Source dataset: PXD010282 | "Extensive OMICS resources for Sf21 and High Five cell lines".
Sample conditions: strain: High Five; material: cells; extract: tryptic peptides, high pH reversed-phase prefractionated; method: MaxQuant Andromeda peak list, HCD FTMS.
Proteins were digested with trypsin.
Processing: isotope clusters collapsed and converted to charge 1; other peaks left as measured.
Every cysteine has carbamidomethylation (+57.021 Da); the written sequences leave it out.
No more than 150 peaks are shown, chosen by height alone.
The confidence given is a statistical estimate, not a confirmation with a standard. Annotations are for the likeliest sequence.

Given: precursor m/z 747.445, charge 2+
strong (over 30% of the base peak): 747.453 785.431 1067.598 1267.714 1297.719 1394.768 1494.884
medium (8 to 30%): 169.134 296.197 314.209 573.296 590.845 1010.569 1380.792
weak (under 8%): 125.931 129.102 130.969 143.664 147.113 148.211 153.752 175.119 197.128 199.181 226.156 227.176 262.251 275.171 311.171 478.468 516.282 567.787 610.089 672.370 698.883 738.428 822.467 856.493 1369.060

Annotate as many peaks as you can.
175.119 [y1]; 785.431 [y8]; 1010.569 [y10]; 1067.598 [y11]; 590.845 [y12²⁺]; 1267.714 [y13]; 1380.792 [y14]; 227.176 [b2]; 314.209 [b3]; 296.197 [b3-H2O]; 199.181 [a2]; 226.156 [int PK]

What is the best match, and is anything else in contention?
  ILSIGPKPSGQLAGR (prob. 0.99)

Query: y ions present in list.
y1, y8, y10, y11, y12, y13 and y14.

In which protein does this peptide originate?
Nuclear pore complex protein Nup88 (LOC113502744, A0A7E5WHL4, Trichoplusia ni), residues 182 to 196.

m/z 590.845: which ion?
mz=590.845; ion=y12²⁺; description=the last 12 residues (IGPKPSGQLAGR), charge 2+